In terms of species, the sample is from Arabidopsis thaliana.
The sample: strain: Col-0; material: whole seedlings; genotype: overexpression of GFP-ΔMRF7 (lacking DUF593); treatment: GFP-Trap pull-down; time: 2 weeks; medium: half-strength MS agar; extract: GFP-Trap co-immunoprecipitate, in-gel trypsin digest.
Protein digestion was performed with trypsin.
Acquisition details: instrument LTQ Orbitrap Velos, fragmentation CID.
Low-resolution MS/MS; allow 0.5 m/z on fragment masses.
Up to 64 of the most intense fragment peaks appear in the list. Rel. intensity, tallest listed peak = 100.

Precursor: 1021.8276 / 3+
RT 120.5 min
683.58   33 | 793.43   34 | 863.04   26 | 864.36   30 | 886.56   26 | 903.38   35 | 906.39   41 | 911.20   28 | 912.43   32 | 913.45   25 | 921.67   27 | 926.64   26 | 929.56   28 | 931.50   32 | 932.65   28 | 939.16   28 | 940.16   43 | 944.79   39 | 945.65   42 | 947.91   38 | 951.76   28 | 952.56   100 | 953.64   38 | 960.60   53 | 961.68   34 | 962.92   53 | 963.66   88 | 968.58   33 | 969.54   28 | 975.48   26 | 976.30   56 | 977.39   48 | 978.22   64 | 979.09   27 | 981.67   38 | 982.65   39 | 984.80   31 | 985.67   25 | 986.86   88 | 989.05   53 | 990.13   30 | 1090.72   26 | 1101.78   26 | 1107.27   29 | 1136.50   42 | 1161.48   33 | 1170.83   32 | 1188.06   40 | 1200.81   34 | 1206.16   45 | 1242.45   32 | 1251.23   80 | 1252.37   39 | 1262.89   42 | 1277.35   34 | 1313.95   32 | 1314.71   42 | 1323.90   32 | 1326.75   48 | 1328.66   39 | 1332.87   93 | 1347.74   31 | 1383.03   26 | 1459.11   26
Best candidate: NNAIVC(pam)NIGHFDNEIDM(ox)LGLETYPGVK (confidence 0.35)
Precursor neutral mass: 3062.461 Da
Fragment assignments: y7 at 793.43 | y8 at 906.39 | y9 at 963.66 | y24^2 at 1383.03 | b20^2 at 1136.50 | b21^2 at 1200.81 | b22^2 at 1251.23 | b23^2 at 1332.87 | b26^2 at 1459.11